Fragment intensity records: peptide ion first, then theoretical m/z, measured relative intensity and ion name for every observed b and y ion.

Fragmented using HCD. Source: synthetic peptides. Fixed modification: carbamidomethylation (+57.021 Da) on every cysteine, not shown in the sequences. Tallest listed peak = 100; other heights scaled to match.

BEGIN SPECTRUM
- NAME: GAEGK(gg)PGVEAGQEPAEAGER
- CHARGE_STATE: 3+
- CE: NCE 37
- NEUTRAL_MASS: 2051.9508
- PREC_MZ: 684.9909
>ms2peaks
129.0659 11 b_2+;
175.1190 9 y_1+;
258.1085 7 b_3+;
315.1299 5 b_4+;
361.1830 7 y_3+;
365.1799 18 y_7++;
432.2201 19 y_4+;
470.2302 1 b_9++;
522.2413 1 y_10++;
557.2678 16 b_5+;
561.2627 14 y_5+;
622.2811 1 y_12++;
632.2998 17 y_6+;
654.3206 1 b_6+;
711.3420 3 b_7+;
729.3526 100 y_7+;
748.8524 5 y_15++;
810.4105 5 b_8+;
858.3952 17 y_8+;
939.4531 4 b_9+;
986.4537 4 y_9+;
1010.4902 2 b_10+;
1043.4752 11 y_10+;
1067.5116 2 b_11+;
1114.5123 6 y_11+;
1195.5702 1 b_12+;
1243.5549 4 y_12+;
1399.6448 1 y_14+;
1496.6976 2 y_15+
END SPECTRUM

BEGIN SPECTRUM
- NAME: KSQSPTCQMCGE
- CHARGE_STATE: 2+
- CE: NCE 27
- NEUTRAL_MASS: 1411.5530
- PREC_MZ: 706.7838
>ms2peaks
148.0604 11 y_1+;
205.0819 37 y_2+;
216.1343 5 b_2+;
344.1928 18 b_3+;
365.1125 100 y_3+;
431.2249 40 b_4+;
459.2109 18 b_8++;
496.1530 24 y_4+;
524.7311 22 b_9++;
528.2776 2 b_5+;
604.7465 15 b_10++;
624.2116 9 y_5+;
629.3253 20 b_6+;
633.2572 7 b_11++;
784.2422 9 y_6+;
789.3560 19 b_7+;
885.2899 3 y_7+;
917.4146 40 b_8+;
982.3427 34 y_8+;
1048.4551 70 b_9+;
1069.3748 11 y_9+;
1208.4857 18 b_10+;
1265.5071 3 b_11+
END SPECTRUM

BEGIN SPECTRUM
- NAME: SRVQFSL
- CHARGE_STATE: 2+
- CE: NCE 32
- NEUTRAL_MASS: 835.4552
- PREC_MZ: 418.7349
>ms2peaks
132.1019 54 y_1+;
219.1339 45 y_2+;
236.1373 7 b_4++;
244.1404 12 b_2+;
343.2088 13 b_3+;
353.1876 5 b_6++;
471.2674 100 b_4+;
618.3358 57 b_5+;
705.3679 35 b_6+
END SPECTRUM

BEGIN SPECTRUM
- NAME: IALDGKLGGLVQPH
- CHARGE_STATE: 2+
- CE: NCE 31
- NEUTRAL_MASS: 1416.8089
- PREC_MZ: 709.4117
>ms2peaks
156.0768 80 y_1+;
185.1284 21 b_2+;
253.1295 100 y_2+;
298.2125 4 b_3+;
381.1881 5 y_3+;
413.2395 5 b_4+;
480.2565 2 y_4+;
503.2956 7 y_10++;
560.8091 5 y_11++;
598.3559 9 b_6+;
617.3511 10 y_12++;
650.3621 3 y_6+;
652.8697 9 y_13++;
707.3835 16 y_7+;
711.4399 8 b_7+;
768.4614 3 b_8+;
820.4676 18 y_8+;
825.4828 3 b_9+;
938.5670 5 b_10+;
1005.5840 7 y_10+;
1037.6354 3 b_11+;
1120.6110 7 y_11+;
1165.6940 14 b_12+;
1233.6949 5 y_12+;
1304.7321 2 y_13+
END SPECTRUM

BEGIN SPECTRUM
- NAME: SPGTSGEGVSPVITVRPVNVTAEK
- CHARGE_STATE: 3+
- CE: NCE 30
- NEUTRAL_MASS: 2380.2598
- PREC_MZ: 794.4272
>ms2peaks
147.1128 42 y_1+;
185.0921 36 b_2+;
242.1135 34 b_3+;
276.1554 27 y_2+;
343.1612 48 b_4+;
347.1925 20 y_3+;
430.1932 27 b_5+;
448.2402 16 y_4+;
547.3086 6 y_5+;
616.2573 22 b_7+;
761.9512 46 y_14++;
762.9045 26 b_16++;
772.3472 7 b_9+;
805.4672 85 y_15++;
855.0015 22 y_16++;
857.4727 6 y_8+;
859.3792 6 b_10+;
883.5121 99 y_17++;
948.0334 27 y_18++;
967.5208 7 b_20++;
976.5442 81 y_19++;
1020.0602 100 y_20++;
1070.5841 26 y_21++;
1099.0947 61 y_22++;
1326.7739 8 y_12+;
1522.8951 8 y_14+
END SPECTRUM

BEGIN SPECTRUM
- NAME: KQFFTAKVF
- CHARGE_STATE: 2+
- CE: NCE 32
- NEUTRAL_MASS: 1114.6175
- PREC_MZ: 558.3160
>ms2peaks
166.0863 41 y_1+;
257.1608 17 b_2+;
265.1547 51 y_2+;
393.2496 20 y_3+;
404.2292 17 b_3+;
426.2423 5 b_7++;
464.2867 10 y_4+;
475.7766 68 b_8++;
551.2977 17 b_4+;
565.3344 12 y_5+;
652.3453 20 b_5+;
712.4028 15 y_6+;
723.3824 100 b_6+;
851.4774 81 b_7+;
859.4713 29 y_7+;
950.5458 7 b_8+;
987.5298 17 y_8+
END SPECTRUM

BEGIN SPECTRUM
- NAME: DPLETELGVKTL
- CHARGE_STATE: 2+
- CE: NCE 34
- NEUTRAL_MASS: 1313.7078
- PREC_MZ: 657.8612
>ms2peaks
132.1019 10 y_1+;
213.0870 100 b_2+;
233.1496 47 y_2+;
326.1711 87 b_3+;
361.2445 91 y_3+;
455.2137 63 b_4+;
460.3130 10 y_4+;
517.3344 34 y_5+;
556.2613 17 b_5+;
592.3139 4 b_11++;
600.3477 9 y_11++;
630.4185 26 y_6+;
685.3039 15 b_6+;
759.4611 13 y_7+;
798.3880 9 b_7+;
855.4094 20 b_8+;
860.5088 46 y_8+;
954.4778 9 b_9+;
989.5513 41 y_9+;
1102.6354 19 y_10+;
1183.6205 1 b_11+
END SPECTRUM

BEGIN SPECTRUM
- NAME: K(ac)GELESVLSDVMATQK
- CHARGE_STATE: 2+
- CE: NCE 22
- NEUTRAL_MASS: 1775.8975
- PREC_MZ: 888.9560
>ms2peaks
147.1128 3 y_1+;
228.1343 14 b_2+;
275.1714 10 y_2+;
357.1768 35 b_3+;
376.2191 25 y_3+;
447.2562 25 y_4+;
470.2609 31 b_4+;
578.2966 23 y_5+;
599.3035 48 b_5+;
600.3113 3 b_11++;
677.3651 10 y_6+;
686.3356 12 b_6+;
785.4039 31 b_7+;
792.3920 24 y_7+;
879.4241 83 y_8+;
898.4880 34 b_8+;
985.5201 7 b_9+;
992.5081 100 y_9+;
1091.5765 30 y_10+;
1100.5470 11 b_10+;
1178.6085 80 y_11+;
1199.6154 14 b_11+;
1307.6511 50 y_12+;
1330.6559 14 b_12+;
1401.6930 11 b_13+;
1420.7352 21 y_13+;
1502.7407 7 b_14+;
1549.7778 4 y_14+;
1606.7993 3 y_15+
END SPECTRUM

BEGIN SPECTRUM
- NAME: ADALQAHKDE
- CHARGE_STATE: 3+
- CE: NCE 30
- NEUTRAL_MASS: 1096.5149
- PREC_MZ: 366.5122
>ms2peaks
148.0604 15 y_1+;
187.0713 100 b_2+;
263.0874 12 y_2+;
391.1823 71 y_3+;
420.7141 45 y_7++;
456.2327 29 y_8++;
513.7462 31 y_9++;
528.2413 79 y_4+;
599.2784 92 y_5+;
727.3369 35 y_6+
END SPECTRUM

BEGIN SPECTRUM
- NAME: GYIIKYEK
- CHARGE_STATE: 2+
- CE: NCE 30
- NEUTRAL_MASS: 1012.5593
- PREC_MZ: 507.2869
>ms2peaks
147.1128 20 y_1+;
221.0921 46 b_2+;
276.1554 7 y_2+;
334.1761 33 b_3+;
397.2445 52 y_6++;
439.2187 33 y_3+;
447.2602 4 b_4+;
478.7762 13 y_7++;
567.3137 46 y_4+;
680.3978 100 y_5+;
738.4185 4 b_6+;
793.4818 70 y_6+;
867.4611 7 b_7+
END SPECTRUM